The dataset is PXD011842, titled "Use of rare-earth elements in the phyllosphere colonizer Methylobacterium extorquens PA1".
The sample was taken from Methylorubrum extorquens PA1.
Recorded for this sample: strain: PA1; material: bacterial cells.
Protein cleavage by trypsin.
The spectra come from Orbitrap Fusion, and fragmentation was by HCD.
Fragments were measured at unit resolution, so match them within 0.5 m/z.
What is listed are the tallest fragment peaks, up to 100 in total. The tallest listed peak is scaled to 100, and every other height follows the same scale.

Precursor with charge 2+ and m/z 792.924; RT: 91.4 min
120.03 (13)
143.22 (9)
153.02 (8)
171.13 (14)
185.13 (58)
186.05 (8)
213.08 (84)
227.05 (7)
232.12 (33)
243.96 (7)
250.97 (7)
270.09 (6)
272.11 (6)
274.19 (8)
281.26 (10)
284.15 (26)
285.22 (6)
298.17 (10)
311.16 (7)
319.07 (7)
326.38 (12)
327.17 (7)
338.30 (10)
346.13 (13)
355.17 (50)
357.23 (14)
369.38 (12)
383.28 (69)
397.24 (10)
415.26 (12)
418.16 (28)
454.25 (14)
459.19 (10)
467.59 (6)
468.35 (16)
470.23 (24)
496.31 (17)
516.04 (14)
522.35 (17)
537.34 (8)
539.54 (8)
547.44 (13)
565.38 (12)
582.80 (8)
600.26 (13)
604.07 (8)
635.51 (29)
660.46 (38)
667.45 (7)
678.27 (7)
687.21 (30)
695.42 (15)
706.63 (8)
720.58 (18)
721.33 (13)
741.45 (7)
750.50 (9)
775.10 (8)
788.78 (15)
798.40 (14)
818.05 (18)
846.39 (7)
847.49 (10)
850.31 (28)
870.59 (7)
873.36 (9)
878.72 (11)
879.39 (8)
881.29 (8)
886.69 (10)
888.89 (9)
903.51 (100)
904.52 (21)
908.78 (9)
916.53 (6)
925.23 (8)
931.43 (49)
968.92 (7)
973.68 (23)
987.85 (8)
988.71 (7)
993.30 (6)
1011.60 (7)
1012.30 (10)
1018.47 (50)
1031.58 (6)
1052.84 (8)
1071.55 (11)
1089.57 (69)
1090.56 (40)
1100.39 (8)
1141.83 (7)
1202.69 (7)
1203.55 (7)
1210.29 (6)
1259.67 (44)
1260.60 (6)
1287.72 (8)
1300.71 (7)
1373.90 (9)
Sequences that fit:
1) LVLGIADGWLEADGR - 0.99
Modifications: none | Chemical formula: C71H113N19O22 | Theoretical neutral mass: 1583.8308 Da | Bond coverage: 11 of 14 | Species: Methylorubrum extorquens | Neutral mass: 1583.833 Da
Fragment matches:
- y8, 903.51
- b2, 213.08
- b4, 383.28
- y10, 1089.57
- a2, 185.13
- y9, 1018.47
- y12, 1259.67
- y10 isotope, 1090.56
- y6, 660.46
- y2, 232.12
- y4, 418.16
- y8 isotope, 904.52
- b5, 496.31
- a5, 468.35
- y5, 547.44
- b8-H2O, 721.33
- b3, 326.38
- y10-H2O, 1071.55
- a3, 298.17
- a6, 539.54
- y11, 1202.69
- y7, 846.39
- y12 isotope, 1260.60